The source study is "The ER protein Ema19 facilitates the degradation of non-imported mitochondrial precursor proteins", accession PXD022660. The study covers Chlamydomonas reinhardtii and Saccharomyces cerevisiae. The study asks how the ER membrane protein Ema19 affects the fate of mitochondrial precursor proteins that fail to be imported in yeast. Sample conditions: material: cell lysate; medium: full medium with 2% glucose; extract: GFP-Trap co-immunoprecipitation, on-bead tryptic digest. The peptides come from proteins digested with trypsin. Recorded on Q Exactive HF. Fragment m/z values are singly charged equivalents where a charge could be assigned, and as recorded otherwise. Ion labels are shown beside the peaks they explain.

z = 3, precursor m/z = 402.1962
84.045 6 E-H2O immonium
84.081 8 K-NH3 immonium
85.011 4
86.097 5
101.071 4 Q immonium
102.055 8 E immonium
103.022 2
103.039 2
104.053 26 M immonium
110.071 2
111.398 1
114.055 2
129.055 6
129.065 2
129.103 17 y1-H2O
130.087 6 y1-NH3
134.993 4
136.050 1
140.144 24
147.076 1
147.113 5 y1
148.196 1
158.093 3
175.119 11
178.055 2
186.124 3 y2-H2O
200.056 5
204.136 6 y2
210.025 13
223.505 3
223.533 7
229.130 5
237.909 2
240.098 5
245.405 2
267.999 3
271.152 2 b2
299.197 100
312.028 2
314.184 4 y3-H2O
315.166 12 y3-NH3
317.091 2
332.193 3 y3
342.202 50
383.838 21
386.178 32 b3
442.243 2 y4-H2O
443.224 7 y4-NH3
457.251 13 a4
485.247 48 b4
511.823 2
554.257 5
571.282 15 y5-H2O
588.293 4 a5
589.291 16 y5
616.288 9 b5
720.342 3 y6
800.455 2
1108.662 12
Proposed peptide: NRDVMEQQGK (0.99)
Calculated monoisotopic mass: 1203.5666 Da; From protein: Threonine--tRNA ligase, cytoplasmic (THS1, P04801); Protein's organism: Saccharomyces cerevisiae; Order not fixed by the main ion series: N1-R2, E6-Q7